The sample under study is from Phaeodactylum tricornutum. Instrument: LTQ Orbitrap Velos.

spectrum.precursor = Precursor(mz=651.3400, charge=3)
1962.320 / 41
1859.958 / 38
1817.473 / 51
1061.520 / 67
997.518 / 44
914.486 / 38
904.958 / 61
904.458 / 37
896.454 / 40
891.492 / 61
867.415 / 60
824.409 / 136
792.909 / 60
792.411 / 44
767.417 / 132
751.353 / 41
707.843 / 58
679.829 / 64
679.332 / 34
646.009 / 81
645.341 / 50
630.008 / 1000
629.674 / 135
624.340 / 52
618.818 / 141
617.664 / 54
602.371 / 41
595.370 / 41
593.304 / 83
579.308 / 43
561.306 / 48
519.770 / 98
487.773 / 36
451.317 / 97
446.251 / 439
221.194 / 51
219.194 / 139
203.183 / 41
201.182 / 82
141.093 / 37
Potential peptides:
1. [+304.2054]-RAPFDM[+15.9949]FDGGSK[+304.2054] [0.99]
Elemental formula: C72[13C]14H134N22[15N]2O25S; Matched intensity: 59%; Order taken from the database: R1-D5, D8-G9
What each peak is: 446.251 (b5 2+), 451.317 (y1), 519.770 (b6 2+), 593.304 (b7 2+), 595.370 (y3), 630.008 (precursor-CH4SO 3+), 645.341 (precursor-H2O 3+), 679.332 (b9 2+), 707.843 (b10 2+), 751.353 (b11 2+), 767.417 (y5), 891.492 (b5), 914.486 (y6), 997.518 (y7-CH4SO), 1061.520 (y7)